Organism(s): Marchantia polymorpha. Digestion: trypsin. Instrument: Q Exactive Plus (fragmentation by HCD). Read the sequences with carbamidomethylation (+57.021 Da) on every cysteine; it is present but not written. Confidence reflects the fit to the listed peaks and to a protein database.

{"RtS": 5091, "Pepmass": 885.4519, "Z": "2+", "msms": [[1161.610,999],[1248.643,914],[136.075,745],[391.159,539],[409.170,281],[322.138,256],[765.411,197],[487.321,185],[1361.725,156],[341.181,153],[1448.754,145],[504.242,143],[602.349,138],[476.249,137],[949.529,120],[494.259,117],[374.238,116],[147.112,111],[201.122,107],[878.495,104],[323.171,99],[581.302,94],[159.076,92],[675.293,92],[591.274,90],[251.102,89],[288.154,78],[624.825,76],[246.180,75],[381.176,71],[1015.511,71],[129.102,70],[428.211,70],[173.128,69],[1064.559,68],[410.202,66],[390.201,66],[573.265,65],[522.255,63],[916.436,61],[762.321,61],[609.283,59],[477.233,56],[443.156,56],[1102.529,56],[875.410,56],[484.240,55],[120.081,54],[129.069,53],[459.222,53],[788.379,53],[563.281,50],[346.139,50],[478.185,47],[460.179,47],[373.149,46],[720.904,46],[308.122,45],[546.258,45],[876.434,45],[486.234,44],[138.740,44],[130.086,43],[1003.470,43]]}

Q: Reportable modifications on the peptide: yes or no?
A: No modification to report.

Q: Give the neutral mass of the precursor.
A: 1768.889 Da. Working: subtract the proton mass 1.00728 from the m/z, then multiply by 2.

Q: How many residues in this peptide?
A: 16 amino acid residues.

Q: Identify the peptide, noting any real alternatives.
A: TGYSISPDALYDIQVK
Probability: 99%
Lower-ranked matches: -

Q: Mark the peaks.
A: 147.112 y_1, 246.180 y_2, 374.238 y_3, 487.321 y_4, 602.349 y_5, 765.411 y_6, 878.495 y_7, 949.529 y_8, 1064.559 y_9, 1161.610 y_10, 1248.643 y_11, 624.825 y_11^2, 1361.725 y_12, 1448.754 y_13, 159.076 b_2, 322.138 b_3, 409.170 b_4, 522.255 b_5, 609.283 b_6, 129.102 y_1-18, 130.086 y_1-17, 391.159 b_4-18, 504.242 b_5-18, 591.274 b_6-18, 381.176 a_4, 494.259 a_5, 173.128 int SI-28, 201.122 int SI, 251.102 int YS, 288.154 int SIS, 308.122 int GYS, 675.293 int PDALYD, 136.075 Imm-Y

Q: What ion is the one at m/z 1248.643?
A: It is y_11 at m/z 1248.643: the last 11 residues (SPDALYDIQVK), charge 1+.